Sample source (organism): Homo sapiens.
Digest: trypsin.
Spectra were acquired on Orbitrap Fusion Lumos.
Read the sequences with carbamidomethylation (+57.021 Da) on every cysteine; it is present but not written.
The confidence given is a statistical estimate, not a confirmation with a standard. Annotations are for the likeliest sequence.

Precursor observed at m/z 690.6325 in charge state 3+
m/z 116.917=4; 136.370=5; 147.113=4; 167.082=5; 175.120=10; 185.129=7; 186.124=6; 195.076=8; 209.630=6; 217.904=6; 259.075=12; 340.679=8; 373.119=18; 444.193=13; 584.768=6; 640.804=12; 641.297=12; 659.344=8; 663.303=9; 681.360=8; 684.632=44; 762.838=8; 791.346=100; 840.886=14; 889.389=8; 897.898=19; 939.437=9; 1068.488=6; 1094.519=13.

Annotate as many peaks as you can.
mz,ion
791.346,y13²⁺
684.632,p-H2O³⁺
897.898,y15²⁺
373.119,b3-NH3
840.886,y14²⁺
259.075,b2-NH3
640.804,y10²⁺
175.120,y1
889.389,y15-NH3²⁺
762.838,y12²⁺
340.679,y5²⁺
209.630,y3²⁺

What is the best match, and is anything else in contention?
QM(+15.99)NVGEDLENEDFDSRR [99%]

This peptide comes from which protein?
TATA box-binding protein-associated factor RNA polymerase I subunit D (TAF1D, Q9H5J8), residues 179 to 195.

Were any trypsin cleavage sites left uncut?
Uncut after R16; total 1.